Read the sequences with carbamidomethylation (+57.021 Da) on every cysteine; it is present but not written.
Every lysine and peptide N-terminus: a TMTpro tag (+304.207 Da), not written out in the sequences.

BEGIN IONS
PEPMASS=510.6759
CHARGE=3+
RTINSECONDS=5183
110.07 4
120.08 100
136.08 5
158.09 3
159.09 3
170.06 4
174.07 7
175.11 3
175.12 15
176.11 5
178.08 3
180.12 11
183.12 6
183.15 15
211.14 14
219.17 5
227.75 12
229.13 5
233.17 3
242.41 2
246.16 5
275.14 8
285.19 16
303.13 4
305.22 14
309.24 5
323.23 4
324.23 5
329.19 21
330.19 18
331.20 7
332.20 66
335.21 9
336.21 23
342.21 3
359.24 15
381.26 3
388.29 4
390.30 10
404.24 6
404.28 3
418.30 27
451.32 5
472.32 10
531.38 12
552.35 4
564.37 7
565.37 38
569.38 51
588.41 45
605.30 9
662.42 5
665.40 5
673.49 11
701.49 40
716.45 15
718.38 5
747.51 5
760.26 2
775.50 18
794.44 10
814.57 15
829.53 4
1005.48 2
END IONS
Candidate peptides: {"LLGLLFPLLAR": "firm, 99%"}
Modified residues: only the fixed ones | Calculated monoisotopic mass: 1529.0030 Da | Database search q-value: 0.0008 | From protein: Importin-4 (IPO4, Q8TEX9) | Protein positions: 941-951 | Residues whose order the peaks leave open: none
Assignments: 175.12 -> y(1); 246.16 -> y(2); 359.24 -> y(3); 472.32 -> y(4); 569.38 -> y(5); 285.19 -> y(5)++; 716.45 -> y(6); 829.53 -> y(7); 418.30 -> b(1); 531.38 -> b(2); 588.41 -> b(3); 701.49 -> b(4); 814.57 -> b(5); 158.09 -> y(1)-NH3; 229.13 -> y(2)-NH3; 342.21 -> y(3)-NH3; 552.35 -> y(5)-NH3; 390.30 -> a(1); 673.49 -> a(4); 183.15 -> internal PL-CO; 211.14 -> internal PL; 324.23 -> internal PLL; 120.08 -> imm. F; 305.22 -> whole tag

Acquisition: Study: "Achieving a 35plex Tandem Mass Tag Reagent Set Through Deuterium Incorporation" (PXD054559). Taxon: Homo sapiens. Proteolysis was carried out with trypsin. Note that fragmentation was by HCD.